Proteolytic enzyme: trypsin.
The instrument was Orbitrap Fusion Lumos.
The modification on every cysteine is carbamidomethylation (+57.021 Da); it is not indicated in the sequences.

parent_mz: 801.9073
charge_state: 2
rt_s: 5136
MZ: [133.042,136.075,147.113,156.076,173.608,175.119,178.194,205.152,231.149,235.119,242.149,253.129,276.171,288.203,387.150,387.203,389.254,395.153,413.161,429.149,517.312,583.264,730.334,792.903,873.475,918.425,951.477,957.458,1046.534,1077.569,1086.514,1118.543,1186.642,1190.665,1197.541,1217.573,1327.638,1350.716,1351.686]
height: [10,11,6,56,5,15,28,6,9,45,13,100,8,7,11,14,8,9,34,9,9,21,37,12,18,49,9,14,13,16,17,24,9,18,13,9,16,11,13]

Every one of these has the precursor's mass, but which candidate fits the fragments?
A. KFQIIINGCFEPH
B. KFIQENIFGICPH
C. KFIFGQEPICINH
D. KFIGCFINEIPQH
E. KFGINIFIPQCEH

Which one? B, KFIQENIFGICPH. Matched fragment ions of the b and y series: 6 for A, 13 for B, 4 for C, 4 for D and 3 for E.

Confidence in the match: secure
Fragment assignments: C(cam) immonium (133.042); y(1)+ (156.076); y(2)-H2O+ (235.119); internal-IQ (242.149); y(2)+ (253.129); b(2)+ (276.171); b(3)+ (389.254); y(3)+ (413.161); b(4)+ (517.312); y(5)+ (583.264); y(6)+ (730.334); precursor-H2O++ (792.903); b(7)+ (873.475); y(8)+ (957.458); b(9)+ (1077.569); b(10)+ (1190.665); y(10)-NH3+ (1197.541); y(11)+ (1327.638)